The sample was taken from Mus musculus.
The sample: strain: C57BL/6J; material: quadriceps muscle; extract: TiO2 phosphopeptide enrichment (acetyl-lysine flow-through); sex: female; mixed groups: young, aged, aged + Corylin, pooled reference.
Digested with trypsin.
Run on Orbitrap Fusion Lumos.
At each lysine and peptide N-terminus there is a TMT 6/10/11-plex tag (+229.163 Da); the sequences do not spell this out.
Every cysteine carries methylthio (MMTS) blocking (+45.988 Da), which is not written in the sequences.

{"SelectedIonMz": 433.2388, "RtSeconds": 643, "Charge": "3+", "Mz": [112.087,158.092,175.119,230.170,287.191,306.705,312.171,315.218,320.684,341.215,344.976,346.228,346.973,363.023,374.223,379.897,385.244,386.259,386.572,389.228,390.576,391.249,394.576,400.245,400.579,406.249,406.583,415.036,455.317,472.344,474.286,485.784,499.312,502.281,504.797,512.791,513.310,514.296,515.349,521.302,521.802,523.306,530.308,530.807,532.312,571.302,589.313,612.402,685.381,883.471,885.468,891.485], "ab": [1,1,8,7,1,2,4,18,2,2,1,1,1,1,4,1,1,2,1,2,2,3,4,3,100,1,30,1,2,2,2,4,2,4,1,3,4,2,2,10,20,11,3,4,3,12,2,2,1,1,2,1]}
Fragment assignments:
* 175.119 = y1 +R
* 315.218 = y3 2+ +PK
* 287.191 = b1 +G
* 374.223 = b2 +S
* 502.281 = b3 +Q
* 158.092 = y1-NH3
* 515.349 = y2-NH3
* 612.402 = y3-NH3
* 306.705 = y3-NH3 2+
* 571.302 = b4-H3PO4
* 513.310 = b6-H3PO4 2+
* 346.228 = a2
* 474.286 = a3
* 400.579 = parent-H3PO4 3+
* 455.317 = PK internal
* 112.087 = imm R-NH3
* 230.170 = whole tag
Suggested sequence: GSQS[Phospho]PKR (prob. 0.95)
Modifications: phosphorylation on S4
Formula: C46[13C]8H95N14[15N]2O18P
Theoretical neutral mass: 1296.6957 Da
Mass error: -0.9 ppm
Bond coverage: 5 of 6
From protein: Thyroid hormone receptor-associated protein 3 (Thrap3, Q569Z6)
Position in protein: 402-408
Measured neutral mass: 1296.695 Da
Order not fixed by the main ion series: P5-K6